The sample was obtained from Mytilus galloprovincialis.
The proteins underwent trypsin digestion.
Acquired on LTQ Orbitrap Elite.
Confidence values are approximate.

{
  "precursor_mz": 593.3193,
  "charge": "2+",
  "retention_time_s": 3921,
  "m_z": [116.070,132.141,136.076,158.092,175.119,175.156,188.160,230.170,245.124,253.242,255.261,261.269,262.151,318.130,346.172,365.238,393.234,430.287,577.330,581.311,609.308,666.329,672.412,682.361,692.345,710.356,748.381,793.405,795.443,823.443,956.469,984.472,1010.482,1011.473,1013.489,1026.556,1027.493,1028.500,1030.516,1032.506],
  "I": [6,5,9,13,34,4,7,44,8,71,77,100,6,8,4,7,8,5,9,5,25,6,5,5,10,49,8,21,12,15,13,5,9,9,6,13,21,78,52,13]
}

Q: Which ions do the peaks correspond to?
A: 136.076 [immonium Y] | 158.092 [y1-NH3] | 175.119 [y1] | 230.170 [tag ion] | 245.124 [y2-NH3] | 262.151 [y2] | 318.130 [internal SET] | 346.172 [y3-NH3] | 365.238 [a1] | 393.234 [b1] | 577.330 [y5] | 581.311 [a3] | 609.308 [b3] | 682.361 [a4] | 692.345 [b4-H2O] | 710.356 [b4] | 793.405 [y7] | 795.443 [a5] | 823.443 [b5]

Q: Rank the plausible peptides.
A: (tmt)-YSETLTSR
Confidence: firm, 99%

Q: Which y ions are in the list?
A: y1, y2, y5 and y7.

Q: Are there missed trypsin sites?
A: No missed sites.

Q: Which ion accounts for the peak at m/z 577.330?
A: The signal at m/z 577.330 is annotated y5: the last 5 residues (TLTSR), charge 1+.